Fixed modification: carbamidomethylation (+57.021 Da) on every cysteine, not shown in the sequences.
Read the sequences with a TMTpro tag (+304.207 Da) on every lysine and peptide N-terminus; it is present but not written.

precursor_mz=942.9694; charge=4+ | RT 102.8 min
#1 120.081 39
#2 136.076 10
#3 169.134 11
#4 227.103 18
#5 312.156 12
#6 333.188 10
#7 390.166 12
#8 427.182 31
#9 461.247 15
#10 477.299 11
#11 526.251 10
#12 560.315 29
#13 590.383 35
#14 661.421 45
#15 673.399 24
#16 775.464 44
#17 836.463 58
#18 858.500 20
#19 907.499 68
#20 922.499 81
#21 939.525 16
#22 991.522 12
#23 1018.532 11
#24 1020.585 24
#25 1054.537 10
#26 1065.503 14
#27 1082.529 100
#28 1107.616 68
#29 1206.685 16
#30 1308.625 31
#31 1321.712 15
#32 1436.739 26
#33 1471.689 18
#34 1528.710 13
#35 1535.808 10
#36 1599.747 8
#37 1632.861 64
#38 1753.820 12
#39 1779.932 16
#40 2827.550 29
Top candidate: ATIANM[Oxidation]CPEYGATAAFFPVDDVSIAYLVQTGR [0.99]
Modified residues: oxidation on M6 | Elemental formula: C162[13C]7H259N39[15N]2O52S2 | Calculated mass: 3767.8500 Da | Explained intensity: 94% | Backbone bonds with an ion: 24 of 31 | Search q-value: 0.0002
Peak annotations:
333.19	y(3)
461.25	y(4)
560.32	y(5)
673.40	y(6)
836.46	y(7)
907.50	y(8)
1020.59	y(9)
1107.62	y(10)
1206.69	y(11)
1321.71	y(12)
1436.74	y(13)
1535.81	y(14)
1632.86	y(15)
1779.93	y(16)
477.30	b(2)
590.38	b(3)
661.42	b(4)
775.46	b(5)
922.50	b(6)
1082.53	b(7)
1308.63	b(9)
1471.69	b(10)
1528.71	b(11)
1599.75	b(12)
858.50	b(6)-CH4SO
1018.53	b(7)-CH4SO
1065.50	b(7)-NH3
1753.82	b(14)-H2O
1054.54	a(7)
227.10	internal PE
312.16	internal PVD
390.17	internal PEY
427.18	internal PVDD
526.25	internal PVDDV
120.08	imm. F
136.08	imm. Y

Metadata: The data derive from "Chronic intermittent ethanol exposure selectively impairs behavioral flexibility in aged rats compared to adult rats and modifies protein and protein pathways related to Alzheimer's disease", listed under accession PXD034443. Sample species: Rattus norvegicus. Young adult (8 weeks) and aged (70 weeks) rats received ethanol or water by gavage every other day ten times, then were tested for spatial memory and behavioral flexibility. Hippocampal proteomes and phosphoproteomes were compared between ethanol- and water-treated rats within each age group using TMTpro multiplexing, with one plex per age group fractionated into many runs. The sample: material: hippocampus; time: aged (70 weeks old at start); tmt mix: ethanol gavage and water gavage rats; fraction: 4. Protein cleavage by trypsin. Recorded on Q Exactive HF.